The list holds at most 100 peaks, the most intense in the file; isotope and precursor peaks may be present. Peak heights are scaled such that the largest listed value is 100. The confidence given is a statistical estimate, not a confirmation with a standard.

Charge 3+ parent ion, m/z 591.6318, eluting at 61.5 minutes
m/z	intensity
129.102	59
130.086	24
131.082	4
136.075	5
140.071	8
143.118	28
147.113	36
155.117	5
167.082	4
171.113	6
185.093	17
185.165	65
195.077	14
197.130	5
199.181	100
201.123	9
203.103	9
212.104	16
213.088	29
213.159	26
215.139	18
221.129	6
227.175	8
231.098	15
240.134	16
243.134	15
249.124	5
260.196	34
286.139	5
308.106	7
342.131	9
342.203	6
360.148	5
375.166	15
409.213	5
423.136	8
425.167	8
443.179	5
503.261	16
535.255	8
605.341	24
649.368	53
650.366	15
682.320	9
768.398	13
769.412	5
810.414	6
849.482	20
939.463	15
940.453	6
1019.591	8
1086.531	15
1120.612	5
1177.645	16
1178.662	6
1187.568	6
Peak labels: y(1) 147.11; y(2) 260.20; y(4) 535.26; y(5) 682.32; y(6) 810.41; y(7) 939.46; y(8) 1086.53; y(9) 1187.57; b(2) 227.18; y(1)-H2O 129.10; y(1)-NH3 130.09; a(2) 199.18; FC[Carbamidomethyl]D internal 423.14
Putative IDs:
1. LIETETFEKFC[Carbamidomethyl]DLK, 99%
Explained intensity: 36%
Backbone bonds with an ion: 9 of 13
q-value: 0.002
Protein match: 2-oxoglutarate dehydrogenase E1 component (SAMN04488557_3219, A0A1I7NSH7)
Measured neutral mass: 1771.874 Da

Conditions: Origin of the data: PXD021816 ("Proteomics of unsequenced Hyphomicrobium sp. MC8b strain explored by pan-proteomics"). The biological source of the sample is Hyphomicrobium sp. MC8b. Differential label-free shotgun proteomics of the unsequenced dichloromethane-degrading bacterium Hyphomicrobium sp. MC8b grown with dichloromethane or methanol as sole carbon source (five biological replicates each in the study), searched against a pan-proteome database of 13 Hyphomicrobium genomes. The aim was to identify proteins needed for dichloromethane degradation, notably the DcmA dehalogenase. Experimental condition: strain: MC8b; material: cells; medium: mineral minimal medium; time: exponential phase; genome: PRJEB40967. Enzyme used for proteolysis: trypsin. Instrument used: Q Exactive HF.